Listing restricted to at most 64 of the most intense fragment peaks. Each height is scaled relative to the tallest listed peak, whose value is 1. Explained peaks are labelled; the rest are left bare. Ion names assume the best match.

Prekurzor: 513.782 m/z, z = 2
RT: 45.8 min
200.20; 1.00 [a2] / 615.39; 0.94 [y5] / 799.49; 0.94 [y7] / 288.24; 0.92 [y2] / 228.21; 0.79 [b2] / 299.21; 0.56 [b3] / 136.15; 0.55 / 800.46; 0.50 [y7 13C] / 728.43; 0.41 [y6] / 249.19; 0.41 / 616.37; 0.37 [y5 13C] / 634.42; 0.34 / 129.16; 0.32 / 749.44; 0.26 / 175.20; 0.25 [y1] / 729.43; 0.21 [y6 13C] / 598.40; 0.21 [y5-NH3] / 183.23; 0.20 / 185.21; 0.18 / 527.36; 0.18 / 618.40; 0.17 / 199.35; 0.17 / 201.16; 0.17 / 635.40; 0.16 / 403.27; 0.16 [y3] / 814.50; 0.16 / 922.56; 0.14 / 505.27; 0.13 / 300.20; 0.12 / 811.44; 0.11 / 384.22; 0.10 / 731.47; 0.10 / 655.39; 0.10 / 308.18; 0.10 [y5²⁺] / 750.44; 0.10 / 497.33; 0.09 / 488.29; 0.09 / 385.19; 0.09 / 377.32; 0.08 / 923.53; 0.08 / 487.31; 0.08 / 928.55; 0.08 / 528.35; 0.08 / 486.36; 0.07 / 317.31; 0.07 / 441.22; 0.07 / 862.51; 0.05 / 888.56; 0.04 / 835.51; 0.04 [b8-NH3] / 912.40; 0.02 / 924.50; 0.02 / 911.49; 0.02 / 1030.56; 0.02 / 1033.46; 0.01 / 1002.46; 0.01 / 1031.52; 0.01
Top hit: NLALPDDIR (firm)
PTMs: none
Monoisotopic mass: 1025.5506 Da
Matched intensity: 58%
Cleavages seen: 6 of 8
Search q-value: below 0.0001
Species: Mus musculus
Observed mass: 1025.549 Da

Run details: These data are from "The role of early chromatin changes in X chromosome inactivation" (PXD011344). The sample comes from Mus musculus. The digestion used trypsin. The spectra come from Orbitrap Fusion, and fragmentation was by HCD. Fragment masses are of low resolution, good to about 0.5 m/z.